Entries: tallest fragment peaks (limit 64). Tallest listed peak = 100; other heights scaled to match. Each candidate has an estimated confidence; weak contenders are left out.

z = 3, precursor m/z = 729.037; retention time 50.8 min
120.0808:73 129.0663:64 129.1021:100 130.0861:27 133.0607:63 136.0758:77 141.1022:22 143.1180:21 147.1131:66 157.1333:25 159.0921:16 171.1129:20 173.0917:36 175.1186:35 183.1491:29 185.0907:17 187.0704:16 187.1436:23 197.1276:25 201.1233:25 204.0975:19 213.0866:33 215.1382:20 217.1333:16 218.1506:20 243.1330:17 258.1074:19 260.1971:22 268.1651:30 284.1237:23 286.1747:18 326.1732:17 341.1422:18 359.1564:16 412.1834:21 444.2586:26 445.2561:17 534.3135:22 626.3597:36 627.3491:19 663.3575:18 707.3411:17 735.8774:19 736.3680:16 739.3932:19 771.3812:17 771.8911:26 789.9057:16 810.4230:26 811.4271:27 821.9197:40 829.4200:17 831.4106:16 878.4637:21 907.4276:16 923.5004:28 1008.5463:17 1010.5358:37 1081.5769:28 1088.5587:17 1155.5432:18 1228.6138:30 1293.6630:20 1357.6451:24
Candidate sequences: {"GAETALTALEM(ox)ASLFEHHLK": "almost certain, 99%"}
Calculated mass: 2184.0885 Da
Explained intensity: 49%
Observed mass: 2184.089 Da
Residues whose order the peaks leave open: G1-A2
Annotation: 147.1131 = y1, 260.1971 = y2, 534.3135 = y4, 663.3575 = y5, 810.4230 = y6, 923.5004 = y7, 1010.5358 = y8, 1081.5769 = y9, 1228.6138 = y10, 1357.6451 = y11, 735.8774 = y12++, 771.3812 = y13++, 821.9197 = y14++, 878.4637 = y15++, 129.0663 = b2, 258.1074 = b3, 359.1564 = b4, 129.1021 = y1-H2O, 130.0861 = y1-NH3, 1293.6630 = y11-CH4SO, 739.3932 = y13-CH4SO++, 341.1422 = b4-H2O, 412.1834 = b5-H2O, 268.1651 = internal TAL-H2O, 286.1747 = internal TAL, 120.0808 = immonium F, 811.4271 = y6 13C

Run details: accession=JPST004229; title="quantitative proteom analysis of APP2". The sample analysed here came from Arabidopsis thaliana. Enzyme used for proteolysis: trypsin. MS/MS on Orbitrap Exploris 480, fragmentation by HCD.